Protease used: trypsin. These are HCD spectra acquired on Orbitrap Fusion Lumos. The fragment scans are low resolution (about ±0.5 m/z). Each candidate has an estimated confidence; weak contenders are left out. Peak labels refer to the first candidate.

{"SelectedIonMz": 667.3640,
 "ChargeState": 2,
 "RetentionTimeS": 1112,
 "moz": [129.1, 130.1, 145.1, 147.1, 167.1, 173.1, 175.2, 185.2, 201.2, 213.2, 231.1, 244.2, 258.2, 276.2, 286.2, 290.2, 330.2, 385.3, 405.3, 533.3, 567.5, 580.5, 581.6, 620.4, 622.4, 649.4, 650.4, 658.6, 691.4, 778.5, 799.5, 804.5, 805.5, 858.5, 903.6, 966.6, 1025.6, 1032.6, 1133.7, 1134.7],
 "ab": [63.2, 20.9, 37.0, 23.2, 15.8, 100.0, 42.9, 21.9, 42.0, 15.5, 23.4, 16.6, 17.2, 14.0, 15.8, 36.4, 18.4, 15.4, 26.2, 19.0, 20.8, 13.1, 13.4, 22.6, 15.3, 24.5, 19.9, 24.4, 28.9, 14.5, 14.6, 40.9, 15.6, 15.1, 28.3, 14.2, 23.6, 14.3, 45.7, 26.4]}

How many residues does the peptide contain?
It contains 12 residues.

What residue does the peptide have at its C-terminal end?
K = lysine.

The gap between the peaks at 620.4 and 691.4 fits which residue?
Difference 71.0, in line with alanine (A) (residue mass 71.0).

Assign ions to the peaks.
147.1 = y1; 276.2 = y2; 620.4 = y5; 691.4 = y6; 804.5 = y7; 903.6 = y8; 1032.6 = y9; 1133.7 = y10; 567.5 = y10++; 201.2 = b2; 129.1 = y1-H2O; 258.2 = y2-H2O; 173.1 = a2; 658.6 = parent-H2O++; 805.5 = y7 isotope; 1134.7 = y10 isotope

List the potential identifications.
TVTEVLATKDEK
Probability: 0.99

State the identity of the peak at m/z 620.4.
m/z 620.4 is identified as y5, representing the last 5 residues (TKDEK), charge 1+.

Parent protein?
long-chain-fatty-acid--CoA ligase (A0A913Y8W1), residues 659 to 670 (other genes whose proteins hold it: 1).

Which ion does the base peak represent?
The peak at m/z 173.1 is a2: the first 2 residues (TV), charge 1+, minus CO.